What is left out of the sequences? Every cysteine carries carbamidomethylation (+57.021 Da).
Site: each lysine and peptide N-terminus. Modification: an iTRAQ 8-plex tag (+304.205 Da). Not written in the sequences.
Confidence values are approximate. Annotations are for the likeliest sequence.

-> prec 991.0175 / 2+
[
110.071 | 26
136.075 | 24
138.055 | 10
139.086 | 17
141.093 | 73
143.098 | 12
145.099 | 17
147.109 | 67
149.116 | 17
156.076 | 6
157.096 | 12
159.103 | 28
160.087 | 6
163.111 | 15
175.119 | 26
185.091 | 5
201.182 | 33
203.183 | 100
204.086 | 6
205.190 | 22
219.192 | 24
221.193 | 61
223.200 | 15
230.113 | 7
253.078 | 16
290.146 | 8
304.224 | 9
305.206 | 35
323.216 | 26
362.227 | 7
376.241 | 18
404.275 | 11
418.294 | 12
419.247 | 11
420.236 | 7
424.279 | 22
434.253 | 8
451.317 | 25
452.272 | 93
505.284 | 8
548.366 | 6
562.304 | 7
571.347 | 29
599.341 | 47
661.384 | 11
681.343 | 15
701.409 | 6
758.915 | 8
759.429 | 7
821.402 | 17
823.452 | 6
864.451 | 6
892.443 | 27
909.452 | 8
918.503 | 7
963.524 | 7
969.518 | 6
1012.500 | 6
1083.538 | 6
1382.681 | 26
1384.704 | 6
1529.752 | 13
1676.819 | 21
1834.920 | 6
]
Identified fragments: y6 1012.500 | y7 1083.538 | y10 1382.681 | y11 1529.752 | b1 452.272 | b2 599.341 | b6 969.518 | b7 2+ 701.409 | b8 2+ 758.915 | b9 2+ 823.452 | a1 424.279 | a2 571.347
Peptide candidates:
* FFPTTAKDETSE | high
Modifications: only the fixed ones | Formula: C75[13C]14H137N19[15N]2O29 | Error: -4.9 ppm | Matched intensity: 22% | Source protein: Peptidase M13 N-terminal domain-containing protein (C7M84_011757, A0A423T0G7) | Taxon: Penaeus vannamei

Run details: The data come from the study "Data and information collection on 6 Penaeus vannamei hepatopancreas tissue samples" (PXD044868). This sample is of Penaeus vannamei origin. Conditions of this sample: material: hepatopancreas; treatment: white spot syndrome virus infection; time: 12 h post infection. Cleavage enzyme: trypsin. Source instrument: Q Exactive HF.